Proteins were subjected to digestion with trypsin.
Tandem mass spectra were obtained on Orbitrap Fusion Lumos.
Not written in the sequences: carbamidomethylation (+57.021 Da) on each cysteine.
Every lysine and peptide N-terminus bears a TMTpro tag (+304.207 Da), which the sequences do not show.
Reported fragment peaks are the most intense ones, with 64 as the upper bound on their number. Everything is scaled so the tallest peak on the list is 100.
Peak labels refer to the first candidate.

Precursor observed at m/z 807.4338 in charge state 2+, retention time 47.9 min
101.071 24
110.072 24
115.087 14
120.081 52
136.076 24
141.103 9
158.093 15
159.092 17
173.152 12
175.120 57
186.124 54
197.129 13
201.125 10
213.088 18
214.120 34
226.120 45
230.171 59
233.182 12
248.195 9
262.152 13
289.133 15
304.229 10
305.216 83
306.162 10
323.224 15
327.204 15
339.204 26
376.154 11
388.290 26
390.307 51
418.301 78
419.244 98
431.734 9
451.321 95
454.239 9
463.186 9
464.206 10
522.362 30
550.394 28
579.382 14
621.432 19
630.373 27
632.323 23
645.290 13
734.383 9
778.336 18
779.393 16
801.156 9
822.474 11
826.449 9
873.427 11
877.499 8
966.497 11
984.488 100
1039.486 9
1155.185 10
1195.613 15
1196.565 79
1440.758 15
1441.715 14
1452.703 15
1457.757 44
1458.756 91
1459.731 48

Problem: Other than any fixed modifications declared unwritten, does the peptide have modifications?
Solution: No, none.

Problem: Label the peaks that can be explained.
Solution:
- imm(Y), 136.076
- y1-NH3, 158.093
- y1, 175.120
- y2-NH3, 289.133
- tag ion, 305.216
- y2, 306.162
- internal-PDY, 376.154
- a1, 390.307
- b1, 418.301
- y3, 419.244
- internal-PDYS, 463.186
- b3, 630.373
- y6, 734.383
- y8, 984.488
- b8, 1195.613
- y10, 1196.565

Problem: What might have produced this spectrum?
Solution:
1. LPDYSSIDIMR: 0.99

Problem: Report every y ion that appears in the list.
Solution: y1, y2, y3, y6, y8 and y10.

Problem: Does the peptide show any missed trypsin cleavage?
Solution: Zero missed sites.